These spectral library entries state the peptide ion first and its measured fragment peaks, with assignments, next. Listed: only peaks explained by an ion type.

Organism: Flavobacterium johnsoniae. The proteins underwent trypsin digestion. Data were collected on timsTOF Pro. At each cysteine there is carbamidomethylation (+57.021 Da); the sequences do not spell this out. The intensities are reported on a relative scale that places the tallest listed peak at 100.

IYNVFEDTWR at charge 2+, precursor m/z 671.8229
391.199	37	b3
462.247	27	y3
533.755	48	y8(2+)
706.317	100	y5
749.345	24	b6-17
952.455	52	y7
1066.496	67	y8
1229.560	22	y9
Match confidence: confident, 99%

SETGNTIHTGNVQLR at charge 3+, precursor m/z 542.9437
357.140	8	b4-18
374.165	7	int TGNT
416.258	12	y3
510.791	9	y9-17(2+)
515.329	6	y4
536.939	12	precursor-18(3+)
537.277	16	precursor-17(3+)
606.295	11	b12(2+)
617.829	5	y11-18(2+)
646.835	6	y12-17(2+)
655.349	16	y12(2+)
685.310	19	b7-18
686.398	28	y6
697.376	27	y13-17(2+)
787.448	31	y7
924.505	96	y8
1252.677	33	y11
1410.732	100	y13
Match confidence: confident, 99%

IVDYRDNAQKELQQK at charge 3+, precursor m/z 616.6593
328.186	3	b3
371.194	3	int ELQ
387.225	4	y6(2+)
435.200	2	int DYR
516.314	3	y4
549.242	2	int YRDN
610.977	1	precursor-17(3+)
645.352	5	y5
760.898	2	y12(2+)
773.441	4	y6
778.898	9	b13-17(2+)
859.415	5	y14-17(2+)
867.957	5	y14(2+)
901.507	3	y7
947.455	2	b8
1075.521	1	b9
1635.812	27	y13
1847.959	100	precursor
Match confidence: confident, 99%